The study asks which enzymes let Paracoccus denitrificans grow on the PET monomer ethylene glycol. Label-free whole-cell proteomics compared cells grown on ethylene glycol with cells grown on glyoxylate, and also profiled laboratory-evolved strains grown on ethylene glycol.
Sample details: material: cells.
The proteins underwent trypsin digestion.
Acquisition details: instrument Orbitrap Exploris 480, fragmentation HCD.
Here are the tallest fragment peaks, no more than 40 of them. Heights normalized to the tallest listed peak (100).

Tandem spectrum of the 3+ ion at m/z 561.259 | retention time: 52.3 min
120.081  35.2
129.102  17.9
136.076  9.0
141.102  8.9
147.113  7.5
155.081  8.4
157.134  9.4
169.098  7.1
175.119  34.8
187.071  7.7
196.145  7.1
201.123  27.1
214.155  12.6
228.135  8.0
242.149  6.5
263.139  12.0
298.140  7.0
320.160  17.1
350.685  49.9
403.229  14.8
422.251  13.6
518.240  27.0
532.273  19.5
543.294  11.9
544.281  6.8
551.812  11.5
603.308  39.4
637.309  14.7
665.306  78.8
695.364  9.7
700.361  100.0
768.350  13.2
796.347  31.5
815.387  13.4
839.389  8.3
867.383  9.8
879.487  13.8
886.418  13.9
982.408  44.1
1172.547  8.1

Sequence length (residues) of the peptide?
14 residues in total.

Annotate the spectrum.
175.119 y1 +R
403.229 y3 +ID
532.273 y4 +E
603.308 y5 +A
700.361 y6 +P
350.685 y6^2+
815.387 y7 +D
886.418 y8 +A
518.240 b4
665.306 b5 +F
796.347 b6 +M
867.383 b7 +A
982.408 b8 +D
637.309 a5
768.350 a6
839.389 a7
141.102 int(PA-28)
169.098 int(PA)
187.071 int(AD)
298.140 int(PAE)
120.081 F immonium

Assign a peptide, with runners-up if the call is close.
RMTEFMADPAEIDR
Match probability: 0.99

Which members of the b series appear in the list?
b4, b5, b6, b7 and b8.

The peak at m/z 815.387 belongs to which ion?
What appears at m/z 815.387 is y7, namely the last 7 residues (DPAEIDR), charge 1+.

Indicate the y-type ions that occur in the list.
y1, y3, y4, y5, y6, y7 and y8.

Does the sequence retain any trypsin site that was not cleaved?
1 skipped, after R1.